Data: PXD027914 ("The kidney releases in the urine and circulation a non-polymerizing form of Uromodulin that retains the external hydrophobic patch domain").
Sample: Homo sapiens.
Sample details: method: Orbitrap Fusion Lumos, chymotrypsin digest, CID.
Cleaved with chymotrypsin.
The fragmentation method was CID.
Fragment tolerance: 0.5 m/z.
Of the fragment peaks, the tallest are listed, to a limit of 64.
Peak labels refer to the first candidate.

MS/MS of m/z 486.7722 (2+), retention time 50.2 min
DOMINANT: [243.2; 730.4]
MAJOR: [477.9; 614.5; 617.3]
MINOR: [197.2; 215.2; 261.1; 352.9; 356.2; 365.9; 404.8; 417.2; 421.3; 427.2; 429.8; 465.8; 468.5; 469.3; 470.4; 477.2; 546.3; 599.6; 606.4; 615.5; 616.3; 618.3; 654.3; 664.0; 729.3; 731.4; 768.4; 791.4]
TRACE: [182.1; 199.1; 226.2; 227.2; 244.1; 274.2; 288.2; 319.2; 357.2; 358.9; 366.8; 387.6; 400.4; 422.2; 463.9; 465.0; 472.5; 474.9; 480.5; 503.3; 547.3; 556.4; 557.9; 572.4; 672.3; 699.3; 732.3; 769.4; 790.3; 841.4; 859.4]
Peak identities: [(288.2, "y2"), (417.2, "y3"), (546.3, "y4"), (617.3, "y5"), (730.4, "y6"), (365.9, "y6++"), (859.4, "y7"), (243.2, "b2"), (356.2, "b3"), (427.2, "b4"), (556.4, "b5"), (215.2, "a2"), (421.3, "b7++ or y7-H2O++"), (477.9, "prec-H2O++"), (357.2, "b3 iso1"), (547.3, "y4 iso1"), (618.3, "y5 iso1"), (731.4, "y6 iso1")]
First choice: LEIAEERL
Confidence: 99%
Close rivals: none
Modified residues: none; Formula: C42H73N11O15; Calculated mass: 971.5288 Da; Error: +1.1 ppm; Share of listed intensity explained: 57%; Backbone bonds with an ion: 6 of 7; From protein: Protocadherin Fat 4 (FAT4, Q6V0I7); Protein positions: 4028-4035; Taxon: Homo sapiens; Observed mass: 971.530 Da